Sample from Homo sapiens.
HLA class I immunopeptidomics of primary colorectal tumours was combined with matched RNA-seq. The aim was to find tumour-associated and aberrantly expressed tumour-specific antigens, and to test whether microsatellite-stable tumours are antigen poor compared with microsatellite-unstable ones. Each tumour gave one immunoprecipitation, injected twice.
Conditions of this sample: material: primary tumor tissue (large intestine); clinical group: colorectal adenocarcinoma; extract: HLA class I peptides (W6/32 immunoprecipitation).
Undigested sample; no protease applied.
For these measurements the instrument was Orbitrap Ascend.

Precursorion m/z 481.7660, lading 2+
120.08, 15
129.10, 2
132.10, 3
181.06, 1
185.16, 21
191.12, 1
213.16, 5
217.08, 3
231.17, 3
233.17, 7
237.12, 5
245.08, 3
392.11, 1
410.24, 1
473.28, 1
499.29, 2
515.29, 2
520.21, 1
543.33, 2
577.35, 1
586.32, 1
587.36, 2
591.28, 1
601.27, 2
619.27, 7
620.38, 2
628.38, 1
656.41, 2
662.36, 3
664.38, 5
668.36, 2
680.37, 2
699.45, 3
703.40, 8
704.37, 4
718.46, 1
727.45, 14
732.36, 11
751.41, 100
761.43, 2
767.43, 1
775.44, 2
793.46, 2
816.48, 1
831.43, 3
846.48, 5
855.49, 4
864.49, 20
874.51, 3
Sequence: DEM(ox)KVLVL, probability 0.90
Elemental formula: C42H75N9O14S
Mass error: +2.1 ppm
Intensity explained: 15%
Bonds covered: 6 of 7
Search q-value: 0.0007
Source protein: Spectrin beta chain, non-erythrocytic 1 (SPTBN1, Q01082)
Location: 545-552
Organism: Homo sapiens
Neutral mass: 961.517 Da
Peak assignments: 132.10 (y1); 231.17 (y2); 718.46 (y6); 245.08 (b2); 392.11 (b3); 520.21 (b4); 619.27 (b5); 732.36 (b6); 831.43 (b7); 601.27 (b5-H2O); 668.36 (b6-CH4SO); 767.43 (b7-CH4SO); 217.08 (a2); 591.28 (a5); 704.37 (a6)
Probably co-isolated: VLSSRLAFA (2+, m/z 482.29): 213.16 (b2); 237.12 (y2); 543.33 (b5); 577.35 (y5); 656.41 (b6); 664.38 (y6); 727.45 (b7); 751.41 (y7); 864.49 (y8); 874.51 (b8)